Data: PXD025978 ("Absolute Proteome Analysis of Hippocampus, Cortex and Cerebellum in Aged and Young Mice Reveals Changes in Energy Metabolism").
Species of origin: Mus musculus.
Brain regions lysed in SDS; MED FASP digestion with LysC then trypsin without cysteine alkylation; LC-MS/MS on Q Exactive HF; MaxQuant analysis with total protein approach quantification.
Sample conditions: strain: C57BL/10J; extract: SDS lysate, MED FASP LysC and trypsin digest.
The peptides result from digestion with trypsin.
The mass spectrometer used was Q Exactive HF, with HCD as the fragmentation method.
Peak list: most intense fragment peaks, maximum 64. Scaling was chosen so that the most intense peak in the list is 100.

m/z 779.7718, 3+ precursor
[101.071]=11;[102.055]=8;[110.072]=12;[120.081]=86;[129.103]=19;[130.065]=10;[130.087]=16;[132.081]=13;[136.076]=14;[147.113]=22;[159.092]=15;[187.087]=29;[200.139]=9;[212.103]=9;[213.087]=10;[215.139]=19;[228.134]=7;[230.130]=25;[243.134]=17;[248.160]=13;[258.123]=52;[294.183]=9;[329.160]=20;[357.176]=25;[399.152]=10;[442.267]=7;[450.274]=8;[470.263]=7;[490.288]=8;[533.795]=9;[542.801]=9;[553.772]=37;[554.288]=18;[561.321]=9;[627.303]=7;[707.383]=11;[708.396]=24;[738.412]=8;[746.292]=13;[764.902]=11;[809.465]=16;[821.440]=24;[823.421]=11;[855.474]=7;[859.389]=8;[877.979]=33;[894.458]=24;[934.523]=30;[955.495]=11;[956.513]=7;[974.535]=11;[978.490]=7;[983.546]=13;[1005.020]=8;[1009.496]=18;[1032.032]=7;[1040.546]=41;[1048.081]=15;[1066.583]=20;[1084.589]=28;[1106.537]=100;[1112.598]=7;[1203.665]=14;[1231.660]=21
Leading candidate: LENLLLLDLQHNRLSDGVFK
ID confidence: 99%
Chemical formula: C105H173N29O31; Share of listed intensity explained: 35%; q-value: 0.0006; Source protein: Prolargin (Prelp, Q9JK53); Position in protein: 190-209; Observed mass: 2336.294 Da; Residues the ladder does not order: L9-D16, G17-V18
Marked peaks: immonium F 120.081, y_15++ 877.979, y_16++ 934.523, b_3 357.176, y_14++ 821.440, y_1 147.113, y_1-H2O 129.103, a_2 215.139, b_2 243.134, y_1-NH3 130.087, y_18++ 1048.081, immonium H 110.072, y_13++ 764.902, y_12++ 707.383, immonium Q 101.071, y_2 294.183, immonium E 102.055, y_4 450.274, b_4 470.263, y_19++ 1112.598, a_4 442.267